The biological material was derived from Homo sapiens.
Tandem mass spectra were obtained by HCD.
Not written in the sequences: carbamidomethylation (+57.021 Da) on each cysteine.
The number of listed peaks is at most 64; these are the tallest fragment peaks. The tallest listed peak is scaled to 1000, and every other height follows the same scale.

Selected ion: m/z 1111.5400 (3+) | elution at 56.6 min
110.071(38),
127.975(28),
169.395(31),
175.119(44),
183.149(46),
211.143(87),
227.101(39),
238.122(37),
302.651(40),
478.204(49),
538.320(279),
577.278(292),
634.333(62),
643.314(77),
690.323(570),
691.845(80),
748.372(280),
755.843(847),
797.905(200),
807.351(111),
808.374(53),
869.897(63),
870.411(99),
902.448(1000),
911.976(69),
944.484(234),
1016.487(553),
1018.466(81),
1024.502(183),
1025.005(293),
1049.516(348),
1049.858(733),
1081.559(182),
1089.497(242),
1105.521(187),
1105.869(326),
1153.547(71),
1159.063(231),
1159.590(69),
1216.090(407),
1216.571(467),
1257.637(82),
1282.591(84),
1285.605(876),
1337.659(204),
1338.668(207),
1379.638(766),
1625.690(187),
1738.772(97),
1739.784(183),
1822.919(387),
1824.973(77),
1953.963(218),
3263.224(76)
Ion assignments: [(110.07, "Imm-H"), (175.12, "y1"), (183.15, "internal-PL-CO"), (211.14, "internal-PL"), (227.10, "internal-PE"), (478.20, "internal-PEHN"), (538.32, "internal-PLVID"), (577.28, "y11++"), (634.33, "y6"), (643.31, "b12++"), (690.32, "y13++"), (691.85, "b13++"), (748.37, "y7"), (755.84, "y14++"), (797.91, "b15++"), (807.35, "b7"), (869.90, "y16++"), (902.45, "y9"), (911.98, "b17++"), (1016.49, "y10"), (1018.47, "b9"), (1024.50, "y19++"), (1025.01, "y19++ iso1"), (1049.52, "y29+++"), (1049.86, "y29+++ iso1"), (1089.50, "b10"), (1105.52, "prec-H2O+++"), (1105.87, "prec-NH3+++"), (1153.55, "y11"), (1159.06, "b21++"), (1216.09, "b22++"), (1282.59, "y12"), (1285.61, "b12"), (1379.64, "y13"), (1625.69, "y15"), (1738.77, "y16"), (1739.78, "y16 iso1"), (1822.92, "b17"), (1953.96, "b18")]
Best match: ADSTEFRPNAPVPLVIDMPEHNPGNLGGTMR (99%)
PTMs: none | Calculated mass: 3331.6078 Da | Precursor mass error: -2.9 ppm | Protein: CTP synthase 2 (CTPS2, Q9NRF8) | Residues: 419-449 | Organism: Homo sapiens | Residues the ladder does not order: A1-D2, S3-R7, P8-N9, P11-V12, L14-V15, P23-G24, L26-M30